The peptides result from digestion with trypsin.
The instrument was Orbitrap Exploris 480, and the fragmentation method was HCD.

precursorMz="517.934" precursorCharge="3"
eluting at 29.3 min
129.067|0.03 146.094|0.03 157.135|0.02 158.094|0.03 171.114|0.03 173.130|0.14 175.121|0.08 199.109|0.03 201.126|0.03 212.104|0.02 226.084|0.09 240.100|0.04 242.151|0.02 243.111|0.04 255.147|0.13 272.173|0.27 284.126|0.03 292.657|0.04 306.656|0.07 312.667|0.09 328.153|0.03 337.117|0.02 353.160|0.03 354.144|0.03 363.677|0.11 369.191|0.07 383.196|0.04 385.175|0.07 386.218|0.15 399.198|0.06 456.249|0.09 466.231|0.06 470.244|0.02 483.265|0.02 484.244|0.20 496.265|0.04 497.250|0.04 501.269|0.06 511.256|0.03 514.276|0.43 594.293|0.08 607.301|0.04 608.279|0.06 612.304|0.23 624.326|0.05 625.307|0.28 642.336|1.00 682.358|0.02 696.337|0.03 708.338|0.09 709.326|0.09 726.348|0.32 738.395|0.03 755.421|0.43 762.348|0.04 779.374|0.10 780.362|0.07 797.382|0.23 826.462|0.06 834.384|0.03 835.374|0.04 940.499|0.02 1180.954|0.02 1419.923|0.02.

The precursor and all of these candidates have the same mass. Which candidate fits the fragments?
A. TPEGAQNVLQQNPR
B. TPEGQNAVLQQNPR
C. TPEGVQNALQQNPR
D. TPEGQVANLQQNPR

It is C, TPEGVQNALQQNPR.

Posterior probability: 98%
Labelled peaks:
175.121: y1
272.173: y2
386.218: y3
514.276: y4
642.336: y5
755.421: y6
826.462: y7
940.499: y8
199.109: b2
328.153: b3
385.175: b4
484.244: b5
612.304: b6
726.348: b7
797.382: b8
158.094: y1-NH3
255.147: y2-NH3
369.191: y3-NH3
496.265: y4-H2O
497.250: y4-NH3
625.307: y5-NH3
738.395: y6-NH3
466.231: b5-H2O
594.293: b6-H2O
708.338: b7-H2O
709.326: b7-NH3
779.374: b8-H2O
780.362: b8-NH3
171.114: a2
456.249: a5
212.104: internal-NP
242.151: internal-LQ
243.111: internal-QN
284.126: internal-PEG
383.196: internal-PEGV
511.256: internal-PEGVQ